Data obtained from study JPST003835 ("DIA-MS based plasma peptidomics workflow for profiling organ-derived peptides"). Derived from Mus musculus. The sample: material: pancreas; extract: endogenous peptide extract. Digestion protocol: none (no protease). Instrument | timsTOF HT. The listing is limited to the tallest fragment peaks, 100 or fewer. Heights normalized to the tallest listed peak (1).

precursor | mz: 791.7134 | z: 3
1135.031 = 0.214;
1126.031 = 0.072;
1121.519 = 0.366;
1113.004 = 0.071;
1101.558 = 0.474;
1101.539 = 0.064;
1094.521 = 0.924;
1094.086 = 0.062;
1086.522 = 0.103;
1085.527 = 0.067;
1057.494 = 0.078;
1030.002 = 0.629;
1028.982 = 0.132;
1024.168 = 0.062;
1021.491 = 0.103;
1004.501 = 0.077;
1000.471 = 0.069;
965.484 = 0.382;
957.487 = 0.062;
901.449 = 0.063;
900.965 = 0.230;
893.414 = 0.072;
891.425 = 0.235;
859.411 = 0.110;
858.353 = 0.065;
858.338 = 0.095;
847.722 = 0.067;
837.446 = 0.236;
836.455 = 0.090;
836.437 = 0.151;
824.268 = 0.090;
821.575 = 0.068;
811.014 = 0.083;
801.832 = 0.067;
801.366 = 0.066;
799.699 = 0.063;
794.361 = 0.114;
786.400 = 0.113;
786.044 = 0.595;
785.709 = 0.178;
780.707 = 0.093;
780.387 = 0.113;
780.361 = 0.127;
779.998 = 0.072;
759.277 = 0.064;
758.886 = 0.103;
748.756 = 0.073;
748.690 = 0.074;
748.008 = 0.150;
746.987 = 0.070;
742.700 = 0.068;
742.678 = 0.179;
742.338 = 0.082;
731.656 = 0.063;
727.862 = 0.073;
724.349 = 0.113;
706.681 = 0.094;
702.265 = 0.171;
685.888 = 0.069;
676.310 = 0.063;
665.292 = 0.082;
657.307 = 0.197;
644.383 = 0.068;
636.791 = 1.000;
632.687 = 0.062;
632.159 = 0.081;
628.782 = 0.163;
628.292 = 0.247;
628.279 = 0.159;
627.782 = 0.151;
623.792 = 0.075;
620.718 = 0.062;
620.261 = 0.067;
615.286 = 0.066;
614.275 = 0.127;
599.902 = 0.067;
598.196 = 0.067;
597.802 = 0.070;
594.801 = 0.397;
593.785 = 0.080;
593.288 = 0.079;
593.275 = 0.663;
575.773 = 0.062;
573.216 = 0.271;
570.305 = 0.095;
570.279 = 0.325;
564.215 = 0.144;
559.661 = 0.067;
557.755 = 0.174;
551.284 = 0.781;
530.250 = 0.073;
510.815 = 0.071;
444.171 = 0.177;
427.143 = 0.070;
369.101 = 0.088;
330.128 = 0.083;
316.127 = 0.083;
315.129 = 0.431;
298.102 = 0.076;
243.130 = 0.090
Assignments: 570.279 y5; 657.307 y6; 794.361 y7; 891.425 y8; 1004.501 y9; 1101.558 y10; 551.284 y10++; 594.801 y11++; 836.437 y16++; 900.965 y17++; 965.484 y18++; 1030.002 y19++; 1094.521 y20++; 315.129 b3; 444.171 b4; 573.216 b5; 702.265 b6; 759.277 b7; 858.353 b8; 557.755 b10++; 593.275 b11++; 636.791 b12++; 1121.519 b21++; 243.130 y2-H2O; 1021.491 y19-NH3++; 1085.527 y20-H2O++; 298.102 b3-NH3; 427.143 b4-NH3; 627.782 b12-H2O++; 628.279 b12-NH3++; 676.310 b13-H2O++; 893.414 b17-H2O++; 1113.004 b21-NH3++; 785.709 precursor-H2O+++; 786.044 precursor-NH3+++; 330.128 int(AEE); 628.782 b12-NH3++ isotope
Best hit: NAEEEEGVQKASPLPHSPPDEL (99%)
Elemental formula: C101H157N27O39; Calculated mass: 2372.1132 Da; Cleavages seen: 16 of 21; Protein: Protein canopy homolog 3 (Cnpy3, Q9DAU1); Protein positions: 255-276; Organism: Mus musculus; Order taken from the database: N1-A2, Q9-K10, P18-E21